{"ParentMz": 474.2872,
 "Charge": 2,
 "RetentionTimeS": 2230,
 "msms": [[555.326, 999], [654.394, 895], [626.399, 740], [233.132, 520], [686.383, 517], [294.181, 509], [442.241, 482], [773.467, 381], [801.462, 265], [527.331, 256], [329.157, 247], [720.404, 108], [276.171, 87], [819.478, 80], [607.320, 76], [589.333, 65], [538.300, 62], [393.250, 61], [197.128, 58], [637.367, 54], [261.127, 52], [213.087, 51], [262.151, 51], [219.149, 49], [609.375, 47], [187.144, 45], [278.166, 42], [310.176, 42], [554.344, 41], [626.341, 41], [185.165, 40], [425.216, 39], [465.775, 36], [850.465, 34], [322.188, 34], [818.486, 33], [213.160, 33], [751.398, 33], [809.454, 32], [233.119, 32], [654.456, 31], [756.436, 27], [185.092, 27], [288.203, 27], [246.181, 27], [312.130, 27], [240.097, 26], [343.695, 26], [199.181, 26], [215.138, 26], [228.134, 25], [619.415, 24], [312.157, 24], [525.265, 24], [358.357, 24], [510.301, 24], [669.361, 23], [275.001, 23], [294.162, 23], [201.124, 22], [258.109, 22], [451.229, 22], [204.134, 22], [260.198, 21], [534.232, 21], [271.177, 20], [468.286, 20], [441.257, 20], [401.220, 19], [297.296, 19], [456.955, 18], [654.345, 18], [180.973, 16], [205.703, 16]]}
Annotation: y(2) 294.181; y(3) 393.250; y(5) 619.415; b(3) 329.157; b(4) 442.241; b(5) 555.326; b(5)++ 278.166; b(6) 654.394; b(7) 801.462; y(2)-H2O 276.171; b(3)-NH3 312.130; b(4)-NH3 425.216; b(5)-NH3 538.300; b(6)-NH3 637.367; a(5) 527.331; a(6) 626.399; a(7) 773.467; precursor-NH3++ 465.775; internal-IV-CO 185.165; internal-IV 213.160
Match: RGDIIVFK
Probability: 0.99
PTMs: none
Formula: C44H74N12O11
Theoretical neutral mass: 946.5600 Da
Mass error: -0.2 ppm
Explained intensity: 66%
Source protein: Signal peptidase I (lepB, Q8KCH1)
Order not fixed by the main ion series: R1-D3

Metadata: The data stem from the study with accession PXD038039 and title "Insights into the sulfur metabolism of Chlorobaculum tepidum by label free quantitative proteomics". The material is from Chlorobaculum tepidum TLS. Sample details: material: extracellular sulfur globules; time: 20 hours post incubation. The proteins were cleaved with trypsin. Dissociation method: HCD.